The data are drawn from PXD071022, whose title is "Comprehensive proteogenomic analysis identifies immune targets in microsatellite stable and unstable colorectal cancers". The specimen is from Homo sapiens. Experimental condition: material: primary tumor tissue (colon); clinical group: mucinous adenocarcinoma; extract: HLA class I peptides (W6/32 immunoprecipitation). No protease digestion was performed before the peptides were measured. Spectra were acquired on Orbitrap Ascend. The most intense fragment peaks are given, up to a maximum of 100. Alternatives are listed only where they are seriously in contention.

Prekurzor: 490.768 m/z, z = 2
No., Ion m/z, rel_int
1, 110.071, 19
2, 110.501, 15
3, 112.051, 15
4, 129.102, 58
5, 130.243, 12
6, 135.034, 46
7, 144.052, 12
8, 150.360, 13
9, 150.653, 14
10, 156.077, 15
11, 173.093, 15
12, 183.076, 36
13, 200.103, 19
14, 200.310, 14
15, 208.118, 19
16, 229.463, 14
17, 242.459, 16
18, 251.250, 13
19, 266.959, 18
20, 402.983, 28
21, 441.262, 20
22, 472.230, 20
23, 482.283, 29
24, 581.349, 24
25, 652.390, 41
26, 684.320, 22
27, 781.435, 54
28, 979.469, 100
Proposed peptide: AQEAVGRHI 99%
PTMs: none
Intensity explained: 31%
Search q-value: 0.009
Taxon: Homo sapiens
Order not fixed by the main ion series: A1-Q2, G6-I9
Assignments: Imm-H = 110.071 | b2-17 = 183.076 | b2 = 200.103 | y4 = 482.283 | y5 = 581.349 | y6 = 652.390 | y7 = 781.435